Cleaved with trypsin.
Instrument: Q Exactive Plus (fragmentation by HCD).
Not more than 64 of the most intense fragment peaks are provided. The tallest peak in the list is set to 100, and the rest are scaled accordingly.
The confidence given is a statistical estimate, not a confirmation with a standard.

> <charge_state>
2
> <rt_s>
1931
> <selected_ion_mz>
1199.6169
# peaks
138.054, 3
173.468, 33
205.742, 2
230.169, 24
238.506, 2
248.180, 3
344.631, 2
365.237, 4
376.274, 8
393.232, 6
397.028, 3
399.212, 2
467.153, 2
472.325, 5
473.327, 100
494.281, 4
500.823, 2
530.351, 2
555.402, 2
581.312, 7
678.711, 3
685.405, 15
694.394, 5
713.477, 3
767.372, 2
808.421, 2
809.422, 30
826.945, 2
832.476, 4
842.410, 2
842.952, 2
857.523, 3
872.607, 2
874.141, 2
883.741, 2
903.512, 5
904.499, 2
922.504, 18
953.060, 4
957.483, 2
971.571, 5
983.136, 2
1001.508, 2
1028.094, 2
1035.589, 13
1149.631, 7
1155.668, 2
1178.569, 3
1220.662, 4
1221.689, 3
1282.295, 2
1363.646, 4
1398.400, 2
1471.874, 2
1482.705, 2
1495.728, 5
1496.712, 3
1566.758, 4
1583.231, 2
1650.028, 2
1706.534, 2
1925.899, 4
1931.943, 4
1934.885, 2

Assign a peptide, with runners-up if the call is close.
(tmt)-YTSLDLLNAC(cam)DAFPDPK(tmt) (very strong, 99%)

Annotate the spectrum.
376.27: y1
473.33: y2
685.41: y4
832.48: y5
903.51: y6
1178.57: y8
1363.65: y10
393.23: b1
494.28: b2
581.31: b3
694.39: b4
809.42: b5
922.50: b6
1035.59: b7
1149.63: b8
1220.66: b9
1495.73: b11
1566.76: b12
1925.90: b15
1001.51: y7-NH3
904.50: b6-H2O
365.24: a1
230.17: cleaved tag

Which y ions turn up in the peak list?
y1, y2, y4, y5, y6, y8 and y10.

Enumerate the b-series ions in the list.
b1, b2, b3, b4, b5, b6, b7, b8, b9, b11, b12 and b15.

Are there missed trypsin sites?
No missed sites.